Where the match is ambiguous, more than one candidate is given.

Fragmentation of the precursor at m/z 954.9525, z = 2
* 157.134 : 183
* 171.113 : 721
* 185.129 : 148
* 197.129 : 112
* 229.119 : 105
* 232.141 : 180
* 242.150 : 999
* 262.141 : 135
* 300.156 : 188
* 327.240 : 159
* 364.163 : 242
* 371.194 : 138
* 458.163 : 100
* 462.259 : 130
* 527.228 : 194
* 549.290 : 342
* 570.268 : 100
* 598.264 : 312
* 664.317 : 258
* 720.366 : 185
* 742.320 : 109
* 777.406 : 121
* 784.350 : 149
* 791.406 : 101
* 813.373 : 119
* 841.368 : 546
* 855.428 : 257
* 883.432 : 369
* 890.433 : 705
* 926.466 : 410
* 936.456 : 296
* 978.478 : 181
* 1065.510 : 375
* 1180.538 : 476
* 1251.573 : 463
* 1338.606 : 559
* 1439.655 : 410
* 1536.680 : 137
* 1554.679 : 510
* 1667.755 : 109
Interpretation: VAALDTSADSSNLDSSLDK, near certain
Modifications: none
Molecular formula: C77H129N21O35
Theoretical neutral mass: 1907.8960 Da
Matched intensity: 59%
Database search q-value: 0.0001
Neutral mass: 1907.890 Da
Stretches of unproven order: V1-A2, S11-N12, S16-L17, D18-K19
Ion assignments: 262.141 -> y2 | 462.259 -> y4 | 549.290 -> y5 | 664.317 -> y6 | 777.406 -> y7 | 978.478 -> y9 | 1065.510 -> y10 | 1180.538 -> y11 | 1251.573 -> y12 | 1338.606 -> y13 | 1439.655 -> y14 | 1554.679 -> y15 | 1667.755 -> y16 | 171.113 -> b2 | 242.150 -> b3 | 1536.680 -> y15-H2O | 157.134 -> int. AL-CO | 185.129 -> int. AL | 229.119 -> int. LD | 300.156 -> int. ALD | 371.194 -> int. AALD

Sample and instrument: The sample was taken from Bombyx mori. Experimental condition: material: whole animal; time: pupa, day 3 post-pupation; stage: pupa. Protease: trypsin. These are HCD spectra acquired on Orbitrap Exploris 480.